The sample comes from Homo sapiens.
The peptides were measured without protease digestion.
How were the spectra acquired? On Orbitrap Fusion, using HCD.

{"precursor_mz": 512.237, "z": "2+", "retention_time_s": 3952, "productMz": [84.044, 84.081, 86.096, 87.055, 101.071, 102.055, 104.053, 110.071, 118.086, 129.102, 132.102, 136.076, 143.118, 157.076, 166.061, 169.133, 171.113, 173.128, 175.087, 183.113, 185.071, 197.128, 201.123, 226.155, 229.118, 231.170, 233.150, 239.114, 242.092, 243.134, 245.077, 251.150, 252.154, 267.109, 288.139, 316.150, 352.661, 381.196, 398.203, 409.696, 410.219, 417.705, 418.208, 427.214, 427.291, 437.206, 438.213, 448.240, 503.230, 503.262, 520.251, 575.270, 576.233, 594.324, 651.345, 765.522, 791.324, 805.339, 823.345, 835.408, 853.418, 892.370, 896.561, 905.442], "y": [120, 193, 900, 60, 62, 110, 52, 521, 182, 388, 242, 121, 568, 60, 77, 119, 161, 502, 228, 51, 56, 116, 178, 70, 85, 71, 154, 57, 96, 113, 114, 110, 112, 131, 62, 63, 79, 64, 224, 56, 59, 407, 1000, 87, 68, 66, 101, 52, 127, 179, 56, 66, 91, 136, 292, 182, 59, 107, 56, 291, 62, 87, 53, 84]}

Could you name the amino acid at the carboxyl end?
L/I, leucine or isoleucine.

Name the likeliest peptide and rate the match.
SLDEMSQTI 0.98

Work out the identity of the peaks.
y1 (132.102), y2 (233.150), y4 (448.240), y7 (823.345), b2 (201.123), b3 (316.150), b5 (576.233), b7 (791.324), b8 (892.370), y7-H2O (805.339), b2-H2O (183.113), a2 (173.128), precursor-H2O²⁺ (503.230), imm. E-H2O (84.044), imm. L/I (86.096), imm. Q (101.071), imm. E (102.055), imm. M (104.053)

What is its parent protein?
RB1-inducible coiled-coil protein 1 (RB1CC1, Q8TDY2), residues 624 to 632.

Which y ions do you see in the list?
y1, y2, y4 and y7.